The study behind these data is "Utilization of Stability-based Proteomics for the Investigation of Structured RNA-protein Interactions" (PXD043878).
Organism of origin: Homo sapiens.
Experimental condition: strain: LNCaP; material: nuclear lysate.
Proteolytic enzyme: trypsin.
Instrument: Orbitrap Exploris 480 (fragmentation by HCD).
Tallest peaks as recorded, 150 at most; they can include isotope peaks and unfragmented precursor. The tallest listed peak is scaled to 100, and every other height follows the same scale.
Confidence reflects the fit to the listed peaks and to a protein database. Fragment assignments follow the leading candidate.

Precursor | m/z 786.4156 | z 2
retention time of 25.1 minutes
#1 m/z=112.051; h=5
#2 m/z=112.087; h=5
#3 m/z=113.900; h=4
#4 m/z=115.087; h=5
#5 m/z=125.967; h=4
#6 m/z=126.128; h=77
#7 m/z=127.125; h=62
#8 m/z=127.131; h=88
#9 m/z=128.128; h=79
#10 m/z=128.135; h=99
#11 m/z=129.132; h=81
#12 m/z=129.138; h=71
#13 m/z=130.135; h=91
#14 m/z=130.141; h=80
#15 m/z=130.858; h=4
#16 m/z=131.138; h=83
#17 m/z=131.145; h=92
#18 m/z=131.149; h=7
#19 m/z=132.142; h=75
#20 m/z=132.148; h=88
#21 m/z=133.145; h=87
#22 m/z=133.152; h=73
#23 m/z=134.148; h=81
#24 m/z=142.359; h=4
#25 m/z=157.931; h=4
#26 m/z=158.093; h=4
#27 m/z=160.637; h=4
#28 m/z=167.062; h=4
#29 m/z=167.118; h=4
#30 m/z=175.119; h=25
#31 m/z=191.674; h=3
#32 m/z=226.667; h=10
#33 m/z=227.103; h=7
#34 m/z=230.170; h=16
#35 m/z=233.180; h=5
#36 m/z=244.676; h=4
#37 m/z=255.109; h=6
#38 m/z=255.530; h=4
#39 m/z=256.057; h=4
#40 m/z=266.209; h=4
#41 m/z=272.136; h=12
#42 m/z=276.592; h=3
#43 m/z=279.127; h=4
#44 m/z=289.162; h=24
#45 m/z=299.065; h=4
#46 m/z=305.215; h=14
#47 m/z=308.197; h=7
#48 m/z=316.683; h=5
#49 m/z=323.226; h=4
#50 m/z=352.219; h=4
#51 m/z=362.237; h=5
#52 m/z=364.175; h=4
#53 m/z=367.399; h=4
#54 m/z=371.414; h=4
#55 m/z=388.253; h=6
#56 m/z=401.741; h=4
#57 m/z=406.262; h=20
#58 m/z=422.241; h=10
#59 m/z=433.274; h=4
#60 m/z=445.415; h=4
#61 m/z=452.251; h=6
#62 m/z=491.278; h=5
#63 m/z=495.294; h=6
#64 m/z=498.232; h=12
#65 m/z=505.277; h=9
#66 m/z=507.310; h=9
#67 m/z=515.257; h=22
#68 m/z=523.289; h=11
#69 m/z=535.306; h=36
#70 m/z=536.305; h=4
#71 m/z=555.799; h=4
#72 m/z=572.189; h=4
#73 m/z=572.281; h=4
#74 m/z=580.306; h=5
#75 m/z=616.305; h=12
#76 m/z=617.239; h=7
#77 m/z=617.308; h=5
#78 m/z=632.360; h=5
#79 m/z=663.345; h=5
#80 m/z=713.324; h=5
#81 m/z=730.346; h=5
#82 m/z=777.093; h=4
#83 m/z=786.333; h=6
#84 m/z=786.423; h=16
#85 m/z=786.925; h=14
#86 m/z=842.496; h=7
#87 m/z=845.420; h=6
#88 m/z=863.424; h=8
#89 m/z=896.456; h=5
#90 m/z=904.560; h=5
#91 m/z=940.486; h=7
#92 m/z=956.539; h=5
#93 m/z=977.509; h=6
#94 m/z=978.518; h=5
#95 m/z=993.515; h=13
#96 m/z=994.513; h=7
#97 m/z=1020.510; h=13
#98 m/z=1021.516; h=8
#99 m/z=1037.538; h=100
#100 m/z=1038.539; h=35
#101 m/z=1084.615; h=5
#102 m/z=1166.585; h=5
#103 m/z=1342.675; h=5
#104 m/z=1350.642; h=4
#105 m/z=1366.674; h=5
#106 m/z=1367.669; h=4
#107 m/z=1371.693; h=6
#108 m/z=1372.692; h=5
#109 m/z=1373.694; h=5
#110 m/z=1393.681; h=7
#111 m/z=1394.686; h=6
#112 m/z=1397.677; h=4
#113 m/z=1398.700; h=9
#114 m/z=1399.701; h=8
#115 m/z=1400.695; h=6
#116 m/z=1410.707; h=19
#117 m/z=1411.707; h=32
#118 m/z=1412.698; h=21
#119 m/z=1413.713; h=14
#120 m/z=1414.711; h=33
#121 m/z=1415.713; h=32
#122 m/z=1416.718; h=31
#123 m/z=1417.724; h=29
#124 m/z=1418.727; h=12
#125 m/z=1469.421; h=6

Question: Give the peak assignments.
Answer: 175.12 = y(1) +R, 289.16 = y(2) +N, 515.26 = y(4) +PE, 616.31 = y(5) +T, 730.35 = y(6) +N, 940.49 = y(8) +PL, 1037.54 = y(9) +P, 1166.59 = y(10) +E, 406.26 = b(1) +(tmtpro)-T, 535.31 = b(2) +E, 632.36 = b(3) +P, 842.50 = b(5) +PL, 956.54 = b(6) +N, 158.09 = y(1)-17, 272.14 = y(2)-17, 498.23 = y(4)-17, 713.32 = y(6)-17, 1020.51 = y(9)-17, 507.31 = a(2), 786.42 = parent(2+), 227.10 = internal EP, 308.20 = internal PPL, 422.24 = internal PPLN, 523.29 = internal PPLNT, 112.09 = imm. R-17, 305.22 = whole tag, 126.13 = reporter, 127.13 = reporter, 127.13 = reporter, 128.13 = reporter, 128.14 = reporter, 129.13 = reporter, 129.14 = reporter, 130.14 = reporter, 130.14 = reporter, 131.14 = reporter, 131.15 = reporter, 131.15 = reporter, 132.14 = reporter, 132.15 = reporter, 133.15 = reporter, 133.15 = reporter, 134.15 = reporter, 536.31 = b(2) isotope, 617.31 = y(5) isotope, 786.93 = parent(2+) isotope, 1021.52 = y(9)-17 isotope, 1038.54 = y(9) isotope

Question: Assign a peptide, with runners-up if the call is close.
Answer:
  (tmtpro)-TEPPLNTPENR (99%)

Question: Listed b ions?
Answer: b1, b2, b3, b5 and b6.